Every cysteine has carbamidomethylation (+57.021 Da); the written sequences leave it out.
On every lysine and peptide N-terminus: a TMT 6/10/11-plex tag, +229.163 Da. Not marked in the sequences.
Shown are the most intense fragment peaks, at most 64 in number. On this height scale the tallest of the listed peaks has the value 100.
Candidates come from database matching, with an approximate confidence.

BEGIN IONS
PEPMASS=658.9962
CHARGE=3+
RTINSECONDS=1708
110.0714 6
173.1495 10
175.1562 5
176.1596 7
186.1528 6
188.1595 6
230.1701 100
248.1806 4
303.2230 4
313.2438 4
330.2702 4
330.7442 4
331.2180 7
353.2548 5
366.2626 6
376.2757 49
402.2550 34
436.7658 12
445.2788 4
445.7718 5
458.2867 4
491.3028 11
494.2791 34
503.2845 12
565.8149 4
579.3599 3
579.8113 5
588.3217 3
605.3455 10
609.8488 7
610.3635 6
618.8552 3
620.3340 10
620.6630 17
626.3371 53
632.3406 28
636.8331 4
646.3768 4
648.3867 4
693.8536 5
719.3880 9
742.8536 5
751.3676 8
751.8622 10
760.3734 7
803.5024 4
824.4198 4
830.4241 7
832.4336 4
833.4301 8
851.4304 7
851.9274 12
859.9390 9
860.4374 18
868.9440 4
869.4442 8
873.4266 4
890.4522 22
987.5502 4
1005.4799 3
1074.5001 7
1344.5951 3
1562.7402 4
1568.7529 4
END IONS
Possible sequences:
- TKDS(+79.97)DGNNNDK (0.99)
Modified residues: phosphorylation on S4 | Formula: C69[13C]12H135N19[15N]3O32P | Calculated monoisotopic mass: 1973.9664 Da | Error: +0.2 ppm | From protein: Putative histone-lysine N-methyltransferase 1 (SET1, C6KTD2) | Location: 5450-5460 | Species: Plasmodium falciparum | Observed mass: 1973.967 Da | Stretches of unproven order: K2-D3
Ions assigned:
376.2757,y1
491.3028,y2
605.3455,y3
719.3880,y4
833.4301,y5
890.4522,y6
1005.4799,y7
331.2180,b1
803.5024,b3
402.2550,b3^2
588.3217,y3-NH3
873.4266,y6-NH3
1074.5001,y8-H3PO4
436.7658,b4-H3PO4^2
987.5502,b5-H3PO4
494.2791,b5-H3PO4^2
579.8113,b7-H3PO4^2
636.8331,b8-H3PO4^2
693.8536,b9-H3PO4^2
751.3676,b10-H3PO4^2
303.2230,a1
626.3371,p-H3PO4^3
230.1701,tag ion

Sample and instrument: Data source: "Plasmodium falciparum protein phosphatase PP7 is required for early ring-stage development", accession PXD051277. Species of origin: Plasmodium falciparum 3D7. Sample details: strain: 3D7 DiCre PP7-HA:loxP; material: schizonts (saponin-lysed parasite pellet); medium: RPMI 1640 with Albumax II in human erythrocytes; extract: SMOAC phosphopeptide enrichment, basic reversed-phase fractionation; tmt channels: vehicle (DMSO) vs rapamycin-induced PP7 disruption, 5 each; fraction: fraction 4. The protein sample was treated with trypsin for digestion. Spectra from Orbitrap Eclipse, fragmentation method HCD.